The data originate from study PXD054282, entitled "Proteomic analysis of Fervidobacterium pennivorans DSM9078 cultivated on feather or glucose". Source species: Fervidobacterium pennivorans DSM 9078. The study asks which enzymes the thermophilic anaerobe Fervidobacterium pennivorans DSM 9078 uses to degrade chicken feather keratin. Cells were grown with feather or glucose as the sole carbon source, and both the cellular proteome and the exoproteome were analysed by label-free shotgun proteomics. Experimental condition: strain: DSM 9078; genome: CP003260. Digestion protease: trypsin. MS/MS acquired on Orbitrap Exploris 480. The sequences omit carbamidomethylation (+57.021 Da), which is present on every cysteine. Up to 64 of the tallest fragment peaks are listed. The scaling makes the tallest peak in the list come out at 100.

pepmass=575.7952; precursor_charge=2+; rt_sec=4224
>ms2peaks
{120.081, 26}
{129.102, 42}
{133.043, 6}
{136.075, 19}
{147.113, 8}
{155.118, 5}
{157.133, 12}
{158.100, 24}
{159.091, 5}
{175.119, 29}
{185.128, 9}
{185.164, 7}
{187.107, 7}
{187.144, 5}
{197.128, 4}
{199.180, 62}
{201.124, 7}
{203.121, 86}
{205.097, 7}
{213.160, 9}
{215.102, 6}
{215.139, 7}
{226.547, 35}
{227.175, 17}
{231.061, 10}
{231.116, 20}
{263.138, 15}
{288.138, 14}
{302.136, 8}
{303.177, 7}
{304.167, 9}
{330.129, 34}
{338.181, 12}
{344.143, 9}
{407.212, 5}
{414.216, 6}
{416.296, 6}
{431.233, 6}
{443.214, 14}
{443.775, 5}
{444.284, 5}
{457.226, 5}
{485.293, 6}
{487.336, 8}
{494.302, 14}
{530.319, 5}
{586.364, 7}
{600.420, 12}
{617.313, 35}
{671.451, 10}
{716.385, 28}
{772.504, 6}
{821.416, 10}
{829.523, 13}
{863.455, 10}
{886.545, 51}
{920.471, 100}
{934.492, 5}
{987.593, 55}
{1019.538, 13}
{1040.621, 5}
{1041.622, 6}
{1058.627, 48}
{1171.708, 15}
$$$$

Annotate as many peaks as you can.
y1 at 175.119, y3 at 303.177, y4 at 431.233, y5 at 617.313, y6 at 716.385, y7 at 863.455, y8 at 920.471, y9 at 1019.538, b2 at 231.116, b3 at 288.138, y4-NH3 at 414.216, a2 at 203.121, internal VGF at 304.167, F immonium at 120.081, W immonium at 159.091

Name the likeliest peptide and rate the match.
MVGFVWQGAR
Estimated confidence: secure
Could also be: none

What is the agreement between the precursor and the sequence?
The error is +0.4 ppm, given a calculated m/z of 575.7949.